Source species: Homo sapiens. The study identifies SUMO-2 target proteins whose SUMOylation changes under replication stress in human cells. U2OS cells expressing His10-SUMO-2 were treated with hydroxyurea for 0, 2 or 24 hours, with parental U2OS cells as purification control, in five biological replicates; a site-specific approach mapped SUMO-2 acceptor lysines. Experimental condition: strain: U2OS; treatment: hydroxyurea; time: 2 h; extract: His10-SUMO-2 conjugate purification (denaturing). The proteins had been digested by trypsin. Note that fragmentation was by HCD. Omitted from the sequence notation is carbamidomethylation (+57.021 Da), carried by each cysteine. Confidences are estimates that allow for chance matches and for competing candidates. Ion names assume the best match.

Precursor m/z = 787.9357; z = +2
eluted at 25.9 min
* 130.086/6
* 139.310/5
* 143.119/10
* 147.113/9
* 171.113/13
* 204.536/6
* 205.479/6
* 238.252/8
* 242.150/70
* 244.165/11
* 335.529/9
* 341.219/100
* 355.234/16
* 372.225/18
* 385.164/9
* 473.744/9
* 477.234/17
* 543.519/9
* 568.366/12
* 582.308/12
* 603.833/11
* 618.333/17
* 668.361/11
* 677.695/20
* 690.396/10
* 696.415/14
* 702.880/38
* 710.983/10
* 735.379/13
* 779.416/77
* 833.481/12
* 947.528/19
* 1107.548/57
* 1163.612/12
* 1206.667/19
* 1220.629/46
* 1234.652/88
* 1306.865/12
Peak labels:
m/z 147.11: y1 +K
m/z 244.17: y2 +P
m/z 341.22: y3 +P
m/z 696.42: y6 +QRA
m/z 833.48: y7 +H
m/z 947.53: y8 +N
m/z 1107.55: y9 +C
m/z 1220.63: y10 +L
m/z 702.88: y12 2+ +AI
m/z 171.11: b2 +AV
m/z 242.15: b3 +A
m/z 355.23: b4 +I
m/z 1163.61: b10
m/z 582.31: b10 2+
m/z 1234.65: b11 +A
m/z 130.09: y1-NH3
m/z 143.12: a2
m/z 779.42: prec-NH3 2+
Putative peptide: AVAILCNHQRAPPK
Assignment confidence: almost certain
Elemental formula: C68H115N23O18S
Monoisotopic mass: 1573.8511 Da
Error: +3.6 ppm
Share of listed intensity explained: 73%
Bonds covered: 11 of 13
Source protein: DNA topoisomerase 1 (TOP1, P11387)
Location: 625-638
Order not fixed by the main ion series: A1-V2, Q9-R10